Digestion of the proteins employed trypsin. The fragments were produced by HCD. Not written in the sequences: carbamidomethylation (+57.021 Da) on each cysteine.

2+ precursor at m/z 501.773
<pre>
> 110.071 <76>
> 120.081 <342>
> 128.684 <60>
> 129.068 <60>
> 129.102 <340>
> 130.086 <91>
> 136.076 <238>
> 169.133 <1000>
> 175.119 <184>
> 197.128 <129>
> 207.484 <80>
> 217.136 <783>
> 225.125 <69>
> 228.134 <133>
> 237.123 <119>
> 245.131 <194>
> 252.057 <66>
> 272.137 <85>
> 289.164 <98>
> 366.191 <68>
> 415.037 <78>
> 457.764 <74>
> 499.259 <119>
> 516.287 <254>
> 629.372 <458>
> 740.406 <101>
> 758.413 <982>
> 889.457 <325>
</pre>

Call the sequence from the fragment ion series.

The precursor at m/z 501.773 with charge 2+ has a neutral mass of 1001.531 Da.

y series (read from the C-terminus; start 19.018, water plus a proton):
y1 175.119: +156.101 = R
y2 289.164: +114.045 = N
y4 516.287: +227.123 = a gap consistent with A + R, or L/I + N, or Q + V
y5 629.372: +113.085 = L/I
y6 758.413: +129.041 = E
y7 889.457: +131.044 = M
From the final y ion to the full peptide (MH+): 113.08 = L/I

That gives LMEL(227.123 Da)NR; these steps do not settle the rest. Mass does not tell L from I, so L stands for either.

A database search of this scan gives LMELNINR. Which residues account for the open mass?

The gap of 227.123 is NI, calculated 227.127.
Total: 1001.533 Da calculated, 1001.531 Da from the precursor.

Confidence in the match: 99%
Assigned peaks: {"758.413": "y6", "217.136": "a2", "629.372": "y5", "889.457": "y7", "516.287": "y4", "245.131": "b2", "175.119": "y1", "228.134": "LN internal", "499.259": "y4-NH3", "740.406": "y6-H2O", "289.164": "y2", "272.137": "y2-NH3"}